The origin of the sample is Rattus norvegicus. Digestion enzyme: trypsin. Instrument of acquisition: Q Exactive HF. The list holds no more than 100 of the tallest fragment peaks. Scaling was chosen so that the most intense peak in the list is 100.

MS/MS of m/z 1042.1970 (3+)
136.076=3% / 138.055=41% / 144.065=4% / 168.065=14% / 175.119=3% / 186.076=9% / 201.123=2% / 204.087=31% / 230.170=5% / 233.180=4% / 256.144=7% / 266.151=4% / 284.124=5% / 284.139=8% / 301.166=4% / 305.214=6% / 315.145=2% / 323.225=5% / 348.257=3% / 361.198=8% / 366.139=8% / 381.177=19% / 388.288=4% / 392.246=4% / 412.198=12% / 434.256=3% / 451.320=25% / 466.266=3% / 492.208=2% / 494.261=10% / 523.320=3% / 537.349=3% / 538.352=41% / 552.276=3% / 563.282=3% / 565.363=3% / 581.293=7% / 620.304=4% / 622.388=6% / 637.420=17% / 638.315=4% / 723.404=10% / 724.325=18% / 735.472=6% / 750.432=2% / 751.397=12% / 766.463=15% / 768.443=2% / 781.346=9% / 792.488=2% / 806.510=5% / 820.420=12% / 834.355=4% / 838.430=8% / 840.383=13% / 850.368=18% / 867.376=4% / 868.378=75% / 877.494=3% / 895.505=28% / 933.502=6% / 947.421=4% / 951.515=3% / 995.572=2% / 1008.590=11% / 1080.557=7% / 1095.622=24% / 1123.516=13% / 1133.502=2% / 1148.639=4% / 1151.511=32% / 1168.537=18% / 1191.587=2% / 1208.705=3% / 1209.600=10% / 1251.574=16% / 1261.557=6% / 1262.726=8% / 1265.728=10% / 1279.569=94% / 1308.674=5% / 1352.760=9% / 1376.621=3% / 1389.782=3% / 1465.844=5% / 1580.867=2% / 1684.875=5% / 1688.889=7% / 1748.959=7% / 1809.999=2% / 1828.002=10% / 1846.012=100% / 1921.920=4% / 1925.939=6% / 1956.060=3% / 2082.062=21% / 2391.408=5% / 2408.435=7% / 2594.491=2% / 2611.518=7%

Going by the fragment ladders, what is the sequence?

Precursor record: m/z 1042.1970 | charge 3+ | neutral mass 3123.569 Da.

Reading the y ions from the C-terminus, with water plus a proton (19.018) as the start:
y1 451.320: +432.302 = K(+304.21)
y2 538.352: +87.032 = S
y3 637.420: +99.068 = V
y4 766.463: +129.043 = E
y5 895.505: +129.042 = E
y6 1008.590: +113.085 = L/I
y7 1095.622: +87.032 = S
y8 1208.705: +113.083 = L/I
y9 1265.728: +57.023 = G
y10 1352.760: +87.032 = S
y11 1465.844: +113.084 = L/I
y12 1580.867: +115.023 = D
y14 1748.959: +168.092 = a gap that fits A + P (order open)
y15 1846.012: +97.053 = P
Subtracting the last y ion from MH+: 1278.56 = an unresolved gap

Starting from a proton (1.007), the b series reads from the N-terminus:
b1 392.246: +391.239 = S with the terminal +304.21
b2 552.276: +160.030 = C(+57.02)
b4 724.325: +172.049 = a gap that fits D + G (order open)
b5 781.346: +57.021 = G
b6 868.378: +87.032 = S
b8 1151.511: +283.133 = a gap that fits P + W (order open)
b9 1279.569: +128.058 = Q
b10 1376.621: +97.052 = P

Reading, N- to C-terminus: [+304.2071]-SC[+57.0215](172.049 Da)GS(283.133 Da)QP(168.092 Da)DLSGLSLEEVSK[+304.2071] (unresolved stretches are given as masses). Read L as L or I.

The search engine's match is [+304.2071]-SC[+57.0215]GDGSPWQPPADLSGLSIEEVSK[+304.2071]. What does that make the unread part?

Gap 172.049 -> GD (172.048)
Gap 283.133 -> PW (283.132)
Gap 168.092 -> PA (168.090)
The peptide's calculated mass is 3123.568 Da.

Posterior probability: 99%
Annotated peaks: 201.123 internal LS, 256.144 internal PW-CO, 266.151 internal PPA, 284.124 internal PAD, 284.139 internal PW, 305.214 whole tag, 315.145 internal WQ, 381.177 internal PPAD, 392.246 b1, 412.198 internal PWQ, 451.320 y1, 494.261 internal PPADL, 538.352 y2, 552.276 b2, 581.293 internal PPADLS, 637.420 y3, 724.325 b4, 766.463 y4, 781.346 b5, 840.383 a6, 850.368 b6-H2O, 868.378 b6, 877.494 y5-H2O, 895.505 y5, 947.421 b7-H2O, 1008.590 y6, 1095.622 y7, 1123.516 a8, 1133.502 b8-H2O, 1151.511 b8, 1208.705 y8, 1251.574 a9, 1261.557 b9-H2O, 1265.728 y9, 1279.569 b9, 1352.760 y10, 1376.621 b10, 1465.844 y11, 1580.867 y12, 1748.959 y14, 1828.002 y15-H2O, 1846.012 y15, 1956.060 y16-H2O